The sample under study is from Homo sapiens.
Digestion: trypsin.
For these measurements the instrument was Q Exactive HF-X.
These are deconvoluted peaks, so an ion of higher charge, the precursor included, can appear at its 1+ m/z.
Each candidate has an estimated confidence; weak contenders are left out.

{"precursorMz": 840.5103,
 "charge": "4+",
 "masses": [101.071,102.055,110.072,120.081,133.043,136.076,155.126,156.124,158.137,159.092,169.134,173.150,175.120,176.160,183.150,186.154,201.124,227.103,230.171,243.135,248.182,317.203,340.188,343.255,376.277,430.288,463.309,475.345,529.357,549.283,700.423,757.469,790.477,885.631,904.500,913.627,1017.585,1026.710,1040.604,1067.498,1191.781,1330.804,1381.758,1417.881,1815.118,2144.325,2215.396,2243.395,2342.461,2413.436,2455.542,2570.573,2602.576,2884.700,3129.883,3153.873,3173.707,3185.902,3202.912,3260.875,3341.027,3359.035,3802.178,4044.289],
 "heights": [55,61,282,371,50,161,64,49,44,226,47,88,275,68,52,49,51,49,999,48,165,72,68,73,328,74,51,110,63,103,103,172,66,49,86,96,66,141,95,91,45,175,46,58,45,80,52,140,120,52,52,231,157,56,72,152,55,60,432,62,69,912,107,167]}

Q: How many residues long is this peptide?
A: 22 residues long.

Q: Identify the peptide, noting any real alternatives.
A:
#1 [+229.1629]-SLVLDTK[+229.1629]DLTIEK[+229.1629]VVIN[+0.9840]GQEVK[+229.1629] (0.90)

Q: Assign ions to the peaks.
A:
mz,ion
101.071,imm(Q)
102.055,imm(E)
230.171,cleaved tag
317.203,b1
376.277,y1
430.288,b2
475.345,y2
529.357,b3
757.469,b5
904.500,y6
1017.585,y7
1330.804,b8
1815.118,y12
2144.325,b13
2215.396,a14
2243.395,b14
2342.461,b15
2455.542,b16
2570.573,b17
2602.576,y17
2884.700,b20
3359.035,parent

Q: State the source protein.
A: Leukotriene A-4 hydrolase (LTA4H, P09960), residues 52 to 73.

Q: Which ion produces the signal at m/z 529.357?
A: m/z 529.357: b3, the first 3 residues (SLV), charge 1+.

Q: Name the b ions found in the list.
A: b1, b2, b3, b5, b8, b13, b14, b15, b16, b17 and b20.

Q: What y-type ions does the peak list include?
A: y1, y2, y6, y7, y12 and y17.